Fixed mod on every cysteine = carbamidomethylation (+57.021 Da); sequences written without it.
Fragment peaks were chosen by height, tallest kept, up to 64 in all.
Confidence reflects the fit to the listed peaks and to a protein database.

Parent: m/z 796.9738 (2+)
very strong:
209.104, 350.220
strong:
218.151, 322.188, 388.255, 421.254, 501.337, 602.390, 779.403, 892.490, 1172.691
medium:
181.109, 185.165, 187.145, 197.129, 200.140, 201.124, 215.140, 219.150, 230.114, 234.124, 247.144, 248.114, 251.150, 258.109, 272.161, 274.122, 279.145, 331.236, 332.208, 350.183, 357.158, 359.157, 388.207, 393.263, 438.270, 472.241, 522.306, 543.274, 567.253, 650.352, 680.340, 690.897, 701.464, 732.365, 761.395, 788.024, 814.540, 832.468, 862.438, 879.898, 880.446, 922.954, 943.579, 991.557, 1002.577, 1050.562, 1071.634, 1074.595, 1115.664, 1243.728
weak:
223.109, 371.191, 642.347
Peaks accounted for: y2 (218.15); y3 (331.24); y4 (388.26); y5 (501.34); y6 (602.39); y7 (701.46); y8 (814.54); y9 (943.58); y10 (1071.63); y11 (1172.69); y12 (1243.73); y13^2 (690.90); b3 (350.22); b4 (421.25); b5 (522.31); b6 (650.35); b7 (779.40); b8 (892.49); b9 (991.56); y2-18 (200.14); y2-17 (201.12); b3-18 (332.21); b7-18 (761.40); b10-18 (1074.60); a2 (185.17); a4 (393.26); int(HA-28) (181.11); int(TL-28) (187.15); int(TL-18) (197.13); int(HA) (209.10); int(TL) (215.14); int(TQ) (230.11); int(LH) (251.15); int(QE) (258.11); int(TLG) (272.16); int(LHA) (322.19); int(TQE) (359.16); int(QEL) (371.19); int(TQEL) (472.24)
Proposed sequence: VLHATQELVTLGLAK
Estimated confidence: high
PTMs: none | Molecular formula: C72H125N19O21 | Measured neutral mass: 1591.933 Da | Stretches of unproven order: V1-L2, A14-K15

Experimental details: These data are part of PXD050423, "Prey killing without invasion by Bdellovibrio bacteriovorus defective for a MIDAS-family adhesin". Recorded for this sample: organism: Escherichia coli prey with Bdellovibrio bacteriovorus predator; strain: B. bacteriovorus HD100 Δbd0875 on E. coli S17-1; material: empty bdelloplasts enriched by Percoll gradient; genotype: predator deletion of bd0875 (MIDAS adhesin). For digestion, trypsin was used. Spectra from Q Exactive, fragmentation method HCD.